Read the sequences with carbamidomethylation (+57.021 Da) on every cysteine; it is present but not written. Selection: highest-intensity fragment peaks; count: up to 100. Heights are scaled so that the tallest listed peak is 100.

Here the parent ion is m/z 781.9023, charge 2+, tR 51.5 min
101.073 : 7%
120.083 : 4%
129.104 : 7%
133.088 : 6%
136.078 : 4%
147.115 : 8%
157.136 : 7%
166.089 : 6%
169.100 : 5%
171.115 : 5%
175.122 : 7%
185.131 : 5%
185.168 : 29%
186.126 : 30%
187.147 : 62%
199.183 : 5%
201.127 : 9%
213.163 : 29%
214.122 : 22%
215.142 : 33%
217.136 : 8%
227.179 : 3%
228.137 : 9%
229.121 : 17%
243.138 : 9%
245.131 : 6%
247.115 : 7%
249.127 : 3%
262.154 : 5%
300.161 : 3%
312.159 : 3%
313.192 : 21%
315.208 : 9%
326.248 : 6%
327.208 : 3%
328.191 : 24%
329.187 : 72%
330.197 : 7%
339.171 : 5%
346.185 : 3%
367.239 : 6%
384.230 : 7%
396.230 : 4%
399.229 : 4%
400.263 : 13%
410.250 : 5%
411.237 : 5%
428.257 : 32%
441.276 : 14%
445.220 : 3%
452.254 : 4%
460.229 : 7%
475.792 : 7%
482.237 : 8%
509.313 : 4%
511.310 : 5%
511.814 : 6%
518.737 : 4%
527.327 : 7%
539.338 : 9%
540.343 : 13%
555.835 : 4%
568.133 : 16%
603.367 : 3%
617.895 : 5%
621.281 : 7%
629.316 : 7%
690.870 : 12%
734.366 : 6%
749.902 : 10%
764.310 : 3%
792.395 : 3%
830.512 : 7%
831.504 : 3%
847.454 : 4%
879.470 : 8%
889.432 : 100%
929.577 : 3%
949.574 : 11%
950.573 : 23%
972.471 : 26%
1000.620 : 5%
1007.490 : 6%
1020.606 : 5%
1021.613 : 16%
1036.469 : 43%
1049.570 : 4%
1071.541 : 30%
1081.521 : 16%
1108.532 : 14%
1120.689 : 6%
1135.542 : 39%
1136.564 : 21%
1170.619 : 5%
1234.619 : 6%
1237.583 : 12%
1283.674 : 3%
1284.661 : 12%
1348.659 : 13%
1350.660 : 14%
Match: TINVVM(+15.99)PYFGYSR, 99%
Modifications: oxidation on M6
Calculated monoisotopic mass: 1561.7599 Da
Backbone bonds with an ion: 8 of 12
Source protein: Putative ribose-phosphate pyrophosphokinase (prs, A0A2X0S8N4)
Location: 89-101
Measured neutral mass: 1561.790 Da
Residues the ladder does not order: T1-I2, P7-Y8, F9-Y11
Assignments: imm. F 120.083, imm. Y 136.078, y1 175.122, a2 187.147, b2 215.142, y2-17 245.131, y2 262.154, b3-17 312.159, internal-NVV 313.192, internal-INV 327.208, b3 329.187, internal-VVM(+15.99) 346.185, a4 400.263, b4-18 410.250, b4 428.257, y7(2+) 445.220, internal-NVVM(+15.99) 460.229, b5-18 509.313, y8(2+) 518.737, b5 527.327, y5 629.316, parent-64(2+) 749.902, y7 889.432, y8-64 972.471, y8 1036.469, y9-64 1071.541, y9 1135.542, y10-64 1170.619, y10 1234.619, y11-64 1284.661, y11 1348.659
Probably co-isolated: VIIETCLLTDEEK (2+), giving y1 147.115, b2 213.163, b3 326.248, y5 621.281, y6 734.366, y7 847.454, y8 1007.490, y9 1108.532, y10 1237.583, y11 1350.660

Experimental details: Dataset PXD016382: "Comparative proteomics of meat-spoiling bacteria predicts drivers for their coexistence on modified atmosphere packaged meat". Digestion protease: trypsin. MS2 spectra: HCD, acquired on Q Exactive HF-X.